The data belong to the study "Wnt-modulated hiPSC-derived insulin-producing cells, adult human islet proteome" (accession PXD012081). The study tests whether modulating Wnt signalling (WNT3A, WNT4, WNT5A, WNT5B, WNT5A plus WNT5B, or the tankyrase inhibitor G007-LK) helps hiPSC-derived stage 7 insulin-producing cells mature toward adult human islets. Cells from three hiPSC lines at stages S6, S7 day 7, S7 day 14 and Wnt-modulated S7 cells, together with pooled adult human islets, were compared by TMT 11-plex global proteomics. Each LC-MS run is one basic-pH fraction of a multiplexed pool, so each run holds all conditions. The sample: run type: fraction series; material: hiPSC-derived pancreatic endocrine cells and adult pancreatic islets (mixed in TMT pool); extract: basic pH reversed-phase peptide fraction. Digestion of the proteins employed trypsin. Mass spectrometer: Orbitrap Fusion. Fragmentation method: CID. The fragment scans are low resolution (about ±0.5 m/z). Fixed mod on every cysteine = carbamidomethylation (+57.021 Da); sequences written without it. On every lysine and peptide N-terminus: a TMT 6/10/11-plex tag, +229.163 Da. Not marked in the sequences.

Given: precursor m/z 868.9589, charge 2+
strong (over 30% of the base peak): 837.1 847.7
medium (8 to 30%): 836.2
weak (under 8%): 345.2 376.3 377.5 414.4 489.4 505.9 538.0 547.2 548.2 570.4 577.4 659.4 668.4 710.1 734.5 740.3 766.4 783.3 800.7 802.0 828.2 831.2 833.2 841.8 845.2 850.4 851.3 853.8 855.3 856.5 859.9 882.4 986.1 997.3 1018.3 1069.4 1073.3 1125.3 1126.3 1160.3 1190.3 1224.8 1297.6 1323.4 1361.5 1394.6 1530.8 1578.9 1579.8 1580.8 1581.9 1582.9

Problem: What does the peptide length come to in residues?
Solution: Its length is 10 residues.

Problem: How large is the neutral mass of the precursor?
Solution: 1735.903 Da, obtained as 2 × (m/z − 1.00728).

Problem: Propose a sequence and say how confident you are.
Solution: IAYYDVDYEK, 99%

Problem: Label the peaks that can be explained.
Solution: 1069.4: b7; 859.9: parent-H2O^2; 376.3: y1; 668.4: y3; 855.3: b5; 1361.5: b9; 856.5: b5 M+1; 377.5: y1 M+1

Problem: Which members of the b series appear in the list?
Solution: b5, b7 and b9.